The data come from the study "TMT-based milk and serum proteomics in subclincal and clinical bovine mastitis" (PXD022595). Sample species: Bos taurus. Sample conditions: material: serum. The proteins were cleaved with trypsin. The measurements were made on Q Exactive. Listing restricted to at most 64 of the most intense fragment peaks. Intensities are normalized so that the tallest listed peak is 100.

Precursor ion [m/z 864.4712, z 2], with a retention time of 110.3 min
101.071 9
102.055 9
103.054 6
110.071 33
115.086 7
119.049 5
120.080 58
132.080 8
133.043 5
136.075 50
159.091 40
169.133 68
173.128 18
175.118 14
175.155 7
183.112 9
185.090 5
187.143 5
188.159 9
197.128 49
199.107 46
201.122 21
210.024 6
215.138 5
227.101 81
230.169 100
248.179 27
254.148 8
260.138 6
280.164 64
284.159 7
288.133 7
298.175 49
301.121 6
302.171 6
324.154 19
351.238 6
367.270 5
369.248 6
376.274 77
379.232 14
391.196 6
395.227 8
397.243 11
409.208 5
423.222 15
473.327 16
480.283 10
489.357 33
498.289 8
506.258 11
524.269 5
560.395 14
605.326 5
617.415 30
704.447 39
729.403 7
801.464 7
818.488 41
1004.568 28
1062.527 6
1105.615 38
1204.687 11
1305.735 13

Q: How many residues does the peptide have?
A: Residues: 14.

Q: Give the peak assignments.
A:
y1 376.274
y2 489.357
y3 560.395
y4 617.415
y5 704.447
y6 818.488
y7 1004.568
y8 1105.615
y9 1204.687
y10 1305.735
b2 227.101
b3 324.154
b4 423.222
b5 524.269
y6-NH3 801.464
b5-H2O 506.258
b6-H2O 605.326
a2 199.107
a4 395.227
internal PV-CO 169.133
internal VT-CO 173.128
internal VT-H2O 183.112
internal PV 197.128
internal VT 201.122
internal TW-CO 260.138
internal PVT-H2O 280.164
internal TVT-H2O 284.159
internal TW 288.133
internal PVT 298.175
internal TVT 302.171
internal PVTV 397.243
internal PVTVT 498.289
E immonium 102.055
W immonium 159.091
intact tag 230.169

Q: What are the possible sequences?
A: PEPVTVTWNSGALK(+229.16)
Confidence in the match: 90%

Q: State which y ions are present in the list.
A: y1, y2, y3, y4, y5, y6, y7, y8, y9 and y10.

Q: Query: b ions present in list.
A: b2, b3, b4 and b5.

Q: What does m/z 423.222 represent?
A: The peak at m/z 423.222 is assigned to b4, which represents the first 4 residues (PEPV), charge 1+.

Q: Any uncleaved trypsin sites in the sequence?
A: Zero.